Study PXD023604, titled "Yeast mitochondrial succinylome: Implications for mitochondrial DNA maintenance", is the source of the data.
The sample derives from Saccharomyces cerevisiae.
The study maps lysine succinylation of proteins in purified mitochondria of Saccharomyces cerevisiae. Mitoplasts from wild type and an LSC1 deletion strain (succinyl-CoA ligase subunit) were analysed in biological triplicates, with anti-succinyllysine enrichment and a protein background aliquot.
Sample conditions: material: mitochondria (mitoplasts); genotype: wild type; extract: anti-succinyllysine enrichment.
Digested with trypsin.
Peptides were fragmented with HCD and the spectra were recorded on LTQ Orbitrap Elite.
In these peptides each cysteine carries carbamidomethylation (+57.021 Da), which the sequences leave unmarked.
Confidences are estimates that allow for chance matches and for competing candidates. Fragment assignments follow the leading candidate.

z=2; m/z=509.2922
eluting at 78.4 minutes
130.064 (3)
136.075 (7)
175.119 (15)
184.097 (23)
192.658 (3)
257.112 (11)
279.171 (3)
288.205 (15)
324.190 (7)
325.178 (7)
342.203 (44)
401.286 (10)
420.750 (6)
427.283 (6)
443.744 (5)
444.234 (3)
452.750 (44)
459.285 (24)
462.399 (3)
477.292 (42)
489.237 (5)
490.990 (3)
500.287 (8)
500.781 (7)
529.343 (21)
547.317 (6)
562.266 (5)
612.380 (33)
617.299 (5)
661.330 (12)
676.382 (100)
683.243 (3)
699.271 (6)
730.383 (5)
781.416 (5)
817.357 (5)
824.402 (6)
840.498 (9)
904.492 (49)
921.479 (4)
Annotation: 175.119 y1, 288.205 y2, 401.286 y3, 529.343 y4, 676.382 y5, 904.492 y6, 452.750 y6^2, 342.203 b2, 489.237 b3, 617.299 b4, 730.383 b5, 612.380 y5-CH4SO, 840.498 y6-CH4SO, 420.750 y6-CH4SO^2, 444.234 y6-NH3^2, 324.190 b2-H2O, 325.178 b2-NH3, 477.292 precursor-CH4SO^2, 500.287 precursor-H2O^2, 500.781 precursor-NH3^2
Sequences that fit: {"IK(succ)M(ox)QLLR": "very strong"}
Precursor neutral mass: 1016.570 Da